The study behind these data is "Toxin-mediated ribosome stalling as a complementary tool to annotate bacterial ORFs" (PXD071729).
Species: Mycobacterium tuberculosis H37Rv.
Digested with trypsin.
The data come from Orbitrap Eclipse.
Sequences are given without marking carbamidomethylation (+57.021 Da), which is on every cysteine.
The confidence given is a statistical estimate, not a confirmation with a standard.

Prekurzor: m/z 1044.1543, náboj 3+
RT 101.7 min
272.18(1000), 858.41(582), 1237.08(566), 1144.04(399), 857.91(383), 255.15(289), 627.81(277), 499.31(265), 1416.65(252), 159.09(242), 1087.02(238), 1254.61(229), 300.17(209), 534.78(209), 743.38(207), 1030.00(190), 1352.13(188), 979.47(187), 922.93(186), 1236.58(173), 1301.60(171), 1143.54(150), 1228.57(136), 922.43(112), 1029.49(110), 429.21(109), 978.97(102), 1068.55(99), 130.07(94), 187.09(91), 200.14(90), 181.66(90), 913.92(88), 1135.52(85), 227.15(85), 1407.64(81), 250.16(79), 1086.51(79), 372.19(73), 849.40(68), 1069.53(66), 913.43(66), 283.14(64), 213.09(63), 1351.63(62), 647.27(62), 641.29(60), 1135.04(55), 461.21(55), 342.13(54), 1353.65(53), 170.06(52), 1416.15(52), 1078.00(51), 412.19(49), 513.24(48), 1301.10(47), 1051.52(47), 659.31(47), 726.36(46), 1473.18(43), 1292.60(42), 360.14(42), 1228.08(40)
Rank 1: WIETEWNNTIEPFTDGEPLDEDARPR - 99%
Mods: none | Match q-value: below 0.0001 | Protein: Biotin-dependent acyl-coenzyme A carboxylase alpha3 subunit (accA3, P96890) | Residues: 453-478 | Observed mass: 3129.441 Da
Explained peaks: y_2+ at 272.18, y_4+ at 499.31, y_4++ at 250.16, y_6+ at 743.38, y_6++ at 372.19, y_7+ at 858.41, y_9+ at 1068.55, y_9++ at 534.78, y_11+ at 1254.61, y_11++ at 627.81, y_15++ at 857.91, y_16++ at 922.43, y_17++ at 978.97, y_18++ at 1029.49, y_19++ at 1086.51, y_20++ at 1143.54, y_21++ at 1236.58, y_22++ at 1301.10, y_23++ at 1351.63, y_24++ at 1416.15, b_2+ at 300.17, b_3+ at 429.21, b_5+ at 659.31, b_11+ at 1416.65, y_2-NH3+ at 255.15, y_6-NH3+ at 726.36, y_9-NH3+ at 1051.52, y_15-NH3++ at 849.40, y_16-H2O++ at 913.43, y_16-NH3++ at 913.92, y_19-NH3++ at 1078.00, y_20-NH3++ at 1135.04, y_21-NH3++ at 1228.08, y_22-NH3++ at 1292.60, y_24-NH3++ at 1407.64, b_5-H2O+ at 641.29, int ETE-H2O at 342.13, int ETE at 360.14, int PFTD at 461.21, int PFTDGE at 647.27, immonium W at 159.09, y_16++ isotope at 922.93, y_17++ isotope at 979.47, y_18++ isotope at 1030.00, y_20++ isotope at 1144.04, y_23++ isotope at 1352.13